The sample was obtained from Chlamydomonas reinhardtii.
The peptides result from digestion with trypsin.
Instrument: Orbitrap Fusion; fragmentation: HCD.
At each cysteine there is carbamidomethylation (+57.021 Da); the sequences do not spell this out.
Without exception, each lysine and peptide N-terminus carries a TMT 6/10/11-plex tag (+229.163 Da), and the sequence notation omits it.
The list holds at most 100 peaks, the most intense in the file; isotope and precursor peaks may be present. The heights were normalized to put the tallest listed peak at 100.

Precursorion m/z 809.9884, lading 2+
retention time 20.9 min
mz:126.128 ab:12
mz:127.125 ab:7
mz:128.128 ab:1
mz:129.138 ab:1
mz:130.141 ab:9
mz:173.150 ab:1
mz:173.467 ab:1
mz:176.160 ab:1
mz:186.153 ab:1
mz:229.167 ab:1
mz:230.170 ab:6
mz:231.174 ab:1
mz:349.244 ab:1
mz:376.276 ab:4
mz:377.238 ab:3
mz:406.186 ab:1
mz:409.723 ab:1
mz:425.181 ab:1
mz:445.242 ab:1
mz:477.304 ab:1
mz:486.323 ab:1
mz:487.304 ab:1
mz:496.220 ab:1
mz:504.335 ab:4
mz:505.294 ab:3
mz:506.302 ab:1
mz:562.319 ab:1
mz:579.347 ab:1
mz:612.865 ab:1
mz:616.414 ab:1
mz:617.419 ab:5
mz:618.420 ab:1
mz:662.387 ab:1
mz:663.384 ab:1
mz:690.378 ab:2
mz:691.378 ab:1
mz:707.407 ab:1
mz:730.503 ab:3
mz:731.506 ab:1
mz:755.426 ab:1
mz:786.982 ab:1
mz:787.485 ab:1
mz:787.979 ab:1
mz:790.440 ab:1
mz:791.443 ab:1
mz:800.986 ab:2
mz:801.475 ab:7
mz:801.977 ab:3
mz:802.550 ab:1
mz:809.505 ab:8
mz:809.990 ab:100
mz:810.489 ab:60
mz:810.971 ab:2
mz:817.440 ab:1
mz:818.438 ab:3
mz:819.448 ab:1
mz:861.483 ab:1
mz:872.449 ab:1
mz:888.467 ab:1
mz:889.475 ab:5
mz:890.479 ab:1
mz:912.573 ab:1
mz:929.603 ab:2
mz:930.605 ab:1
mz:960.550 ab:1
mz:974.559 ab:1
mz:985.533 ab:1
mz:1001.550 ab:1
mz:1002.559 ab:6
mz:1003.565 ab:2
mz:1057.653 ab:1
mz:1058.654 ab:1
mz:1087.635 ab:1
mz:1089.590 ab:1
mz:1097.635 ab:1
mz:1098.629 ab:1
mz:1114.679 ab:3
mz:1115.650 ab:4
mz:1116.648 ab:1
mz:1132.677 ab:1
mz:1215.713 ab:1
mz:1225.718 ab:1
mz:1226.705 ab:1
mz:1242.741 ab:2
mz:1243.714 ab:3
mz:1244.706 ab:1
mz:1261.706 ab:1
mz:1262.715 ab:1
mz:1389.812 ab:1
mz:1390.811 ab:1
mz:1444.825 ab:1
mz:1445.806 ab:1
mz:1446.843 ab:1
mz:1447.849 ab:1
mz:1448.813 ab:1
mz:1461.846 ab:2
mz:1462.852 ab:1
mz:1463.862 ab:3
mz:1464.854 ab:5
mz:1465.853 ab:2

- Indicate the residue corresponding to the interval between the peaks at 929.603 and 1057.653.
  Gap 128.050: glutamine (Q), residue mass 128.059.

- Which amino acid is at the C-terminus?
  Residue: lysine (K).

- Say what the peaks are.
  126.128: tag reporter
127.125: tag reporter
128.128: tag reporter
129.138: tag reporter
130.141: tag reporter
230.170: whole tag
231.174: whole tag 13C
349.244: a1
376.276: y1
377.238: b1
477.304: a2
486.323: y2-H2O
487.304: y2-NH3
504.335: y2
505.294: b2
506.302: b2 13C
562.319: b3
617.419: y3
618.420: y3 13C
662.387: a4
663.384: a4 13C
690.378: b4
691.378: b4 13C
730.503: y4
731.506: y4 13C
790.440: a5
791.443: a5 13C
800.986: precursor-H2O(2+)
801.475: precursor-NH3(2+)
801.977: precursor-NH3(2+) 13C
809.990: precursor(2+)
810.489: precursor(2+) 13C
818.438: b5
819.448: b5 13C
861.483: a6
872.449: b6-NH3
889.475: b6
890.479: b6 13C
912.573: y6-NH3
929.603: y6
930.605: y6 13C
974.559: a7
985.533: b7-NH3
1002.559: b7
1003.565: b7 13C
1057.653: y7
1058.654: y7 13C
1097.635: b8-H2O
1098.629: b8-H2O 13C
1114.679: y8
1115.650: b8
1116.648: b8 13C
1225.718: y9-NH3
1242.741: y9

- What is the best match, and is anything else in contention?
  FQGQQAIIQK (0.99)